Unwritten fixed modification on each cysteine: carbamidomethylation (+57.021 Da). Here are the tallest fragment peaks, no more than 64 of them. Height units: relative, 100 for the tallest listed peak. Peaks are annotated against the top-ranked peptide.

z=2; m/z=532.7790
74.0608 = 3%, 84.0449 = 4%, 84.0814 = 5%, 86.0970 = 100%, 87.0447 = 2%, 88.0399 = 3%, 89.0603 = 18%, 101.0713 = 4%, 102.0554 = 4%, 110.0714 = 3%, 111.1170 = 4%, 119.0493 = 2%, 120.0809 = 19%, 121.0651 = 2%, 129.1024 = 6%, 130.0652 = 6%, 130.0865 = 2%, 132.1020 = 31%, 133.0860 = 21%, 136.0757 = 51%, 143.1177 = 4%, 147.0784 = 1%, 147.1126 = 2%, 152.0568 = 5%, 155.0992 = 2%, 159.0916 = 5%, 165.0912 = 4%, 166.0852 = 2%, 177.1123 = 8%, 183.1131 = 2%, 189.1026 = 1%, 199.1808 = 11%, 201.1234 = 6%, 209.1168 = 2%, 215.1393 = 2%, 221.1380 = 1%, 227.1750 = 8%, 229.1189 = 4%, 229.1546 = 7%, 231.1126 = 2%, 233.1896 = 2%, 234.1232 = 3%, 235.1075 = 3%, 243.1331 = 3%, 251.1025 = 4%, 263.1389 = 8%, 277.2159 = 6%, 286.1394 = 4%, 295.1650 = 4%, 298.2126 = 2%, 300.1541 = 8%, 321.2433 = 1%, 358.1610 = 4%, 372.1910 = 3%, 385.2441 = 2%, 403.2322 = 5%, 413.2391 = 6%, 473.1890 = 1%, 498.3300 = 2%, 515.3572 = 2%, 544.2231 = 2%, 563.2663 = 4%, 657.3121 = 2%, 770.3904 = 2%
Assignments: y1 +L (132.1020), y2 +Y (295.1650), b2 +IL (227.1750), b3 +A (298.2126), b4 +D (413.2391), b7 +LED (770.3904), a2 (199.1808), a4 (385.2441), DL-CO internal (201.1234), LE-CO internal (215.1393), DL internal (229.1189), LE internal (243.1331), LAD internal (300.1541), DLE internal (358.1610), DLED internal (473.1890), Imm-E-H2O (84.0449), Imm-L/I (86.0970), Imm-D (88.0399), Imm-E (102.0554), Imm-Y (136.0757)
Proposed peptide: ILADLEDYL - low

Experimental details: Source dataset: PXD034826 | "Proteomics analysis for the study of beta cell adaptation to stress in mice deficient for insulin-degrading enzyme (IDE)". The sample originates from Mus musculus. The sample: strain: NOD; material: pancreatic islets. The enzyme used for digestion was trypsin. Acquisition was done on timsTOF. These are deconvoluted peaks, so an ion of higher charge, the precursor included, can appear at its 1+ m/z.